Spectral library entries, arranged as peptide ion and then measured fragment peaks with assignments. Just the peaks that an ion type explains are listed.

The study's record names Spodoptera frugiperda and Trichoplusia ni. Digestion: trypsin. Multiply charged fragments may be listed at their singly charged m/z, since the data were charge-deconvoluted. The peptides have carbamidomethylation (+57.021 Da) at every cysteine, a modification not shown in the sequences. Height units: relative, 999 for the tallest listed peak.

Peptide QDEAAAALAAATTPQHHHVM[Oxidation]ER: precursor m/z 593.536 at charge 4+
143.082 | 85 int. AA;
157.134 | 42 int. AL-CO;
175.119 | 46 y1;
185.129 | 51 int. AL;
214.119 | 76 int. AAA;
227.066 | 48 b2-NH3;
256.167 | 53 int. AAL;
356.111 | 55 b3-NH3;
427.147 | 91 b4-NH3;
497.201 | 41 b5-H2O;
498.184 | 70 b5-NH3;
515.210 | 43 b5;
568.240 | 72 b6-H2O;
569.227 | 84 b6-NH3;
586.248 | 186 b6;
623.325 | 67 y5-CH4SO;
639.275 | 182 b7-H2O;
640.265 | 135 b7-NH3;
644.303 | 152 y10²⁺;
657.284 | 510 b7;
687.328 | 164 y5;
760.384 | 124 y6-CH4SO;
770.371 | 241 b8;
823.398 | 47 b9-H2O;
824.389 | 225 y6;
841.407 | 181 b9;
961.447 | 189 y7;
1122.556 | 409 y9-CH4SO;
1186.563 | 142 y9;
1324.657 | 133 y11-CH4SO;
1388.649 | 488 y11;
1441.681 | 170 y12-H2O;
1459.689 | 813 y12;
1466.725 | 376 y13-CH4SO;
1512.715 | 151 y13-H2O;
1530.728 | 999 y13;
1537.765 | 242 y14-CH4SO;
1584.746 | 77 y14-NH3;
1601.764 | 874 y14;
1714.846 | 91 y15
Probability correct: 99%

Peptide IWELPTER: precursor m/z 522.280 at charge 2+
159.092 | 76 imm. W;
175.119 | 79 y1;
272.176 | 233 a2;
288.135 | 13 int. WE-CO;
300.171 | 225 b2;
316.129 | 71 int. WE;
429.214 | 109 b3;
465.739 | 24 y7²⁺;
485.236 | 50 y4-NH3;
502.263 | 408 y4;
615.347 | 368 y5;
726.379 | 101 y6-H2O;
744.390 | 999 y6;
913.442 | 68 y7-NH3;
930.469 | 380 y7
Probability correct: 99%